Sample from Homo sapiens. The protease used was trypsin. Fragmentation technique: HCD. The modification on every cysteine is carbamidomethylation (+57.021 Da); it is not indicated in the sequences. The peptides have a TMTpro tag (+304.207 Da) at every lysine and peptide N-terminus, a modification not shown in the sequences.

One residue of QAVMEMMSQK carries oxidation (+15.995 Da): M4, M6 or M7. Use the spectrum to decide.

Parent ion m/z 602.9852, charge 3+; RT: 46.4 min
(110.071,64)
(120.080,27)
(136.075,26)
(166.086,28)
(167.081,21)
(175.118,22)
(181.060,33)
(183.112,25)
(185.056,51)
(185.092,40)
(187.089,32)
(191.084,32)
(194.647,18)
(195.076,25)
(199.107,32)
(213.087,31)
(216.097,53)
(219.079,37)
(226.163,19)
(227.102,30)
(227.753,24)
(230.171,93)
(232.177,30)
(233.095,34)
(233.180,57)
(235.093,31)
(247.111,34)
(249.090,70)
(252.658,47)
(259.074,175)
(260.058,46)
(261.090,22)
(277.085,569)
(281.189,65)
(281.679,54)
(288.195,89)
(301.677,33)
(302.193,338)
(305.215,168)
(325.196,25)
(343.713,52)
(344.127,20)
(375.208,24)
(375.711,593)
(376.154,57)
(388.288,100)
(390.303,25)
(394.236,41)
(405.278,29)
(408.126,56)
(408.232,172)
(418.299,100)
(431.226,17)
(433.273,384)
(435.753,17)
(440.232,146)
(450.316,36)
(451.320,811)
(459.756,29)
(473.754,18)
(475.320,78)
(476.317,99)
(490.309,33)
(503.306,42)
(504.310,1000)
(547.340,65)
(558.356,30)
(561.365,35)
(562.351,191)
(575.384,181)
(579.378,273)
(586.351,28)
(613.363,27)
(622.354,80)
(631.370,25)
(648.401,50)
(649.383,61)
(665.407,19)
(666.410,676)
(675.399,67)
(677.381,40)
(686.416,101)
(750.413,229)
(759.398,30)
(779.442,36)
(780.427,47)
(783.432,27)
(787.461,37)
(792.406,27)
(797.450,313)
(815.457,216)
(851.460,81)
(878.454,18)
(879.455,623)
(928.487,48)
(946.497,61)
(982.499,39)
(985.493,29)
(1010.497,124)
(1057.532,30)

The peptide is QAVM(ox)EMMSQK, with the modification on M4. It is M4, and not M6, that fits b4+ at 750.413, b5+ at 879.455 and y5+ at 928.487. There is a fit between b4+ at 750.413, y4+ at 797.450 and b5+ at 879.455 and M4, and none between b4+ at 750.413, y4+ at 797.450 and b5+ at 879.455 and M7.

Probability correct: 0.99
Fragment ions:
- internal MS-CO, 191.084
- internal SQ, 216.097
- internal MS, 219.079
- y1++, 226.163
- internal EM-CO, 233.095
- internal VM(ox), 247.111
- internal M(ox)E-CO, 249.090
- internal M(ox)E-H2O, 259.074
- internal EM, 261.090
- internal M(ox)E, 277.085
- y2-NH3++, 281.679
- cleaved tag, 305.215
- y3-NH3++, 325.196
- internal VM(ox)E, 376.154
- a1+, 405.278
- internal M(ox)EM, 408.126
- b1+, 433.273
- y1+, 451.320
- a2+, 476.317
- b2+, 504.310
- y2-H2O+, 561.365
- y2-NH3+, 562.351
- a3+, 575.384
- y2+, 579.378
- b3-NH3+, 586.351
- y3-H2O+, 648.401
- y3-NH3+, 649.383
- y3+, 666.410
- b4-CH4SO+, 686.416
- b4+, 750.413
- y4-H2O+, 779.442
- y4-NH3+, 780.427
- y4+, 797.450
- b5-CH4SO+, 815.457
- a5+, 851.460
- b5+, 879.455
- y5+, 928.487
- b6-CH4SO+, 946.497
- a6+, 982.499
- b6+, 1010.497
- y6+, 1057.532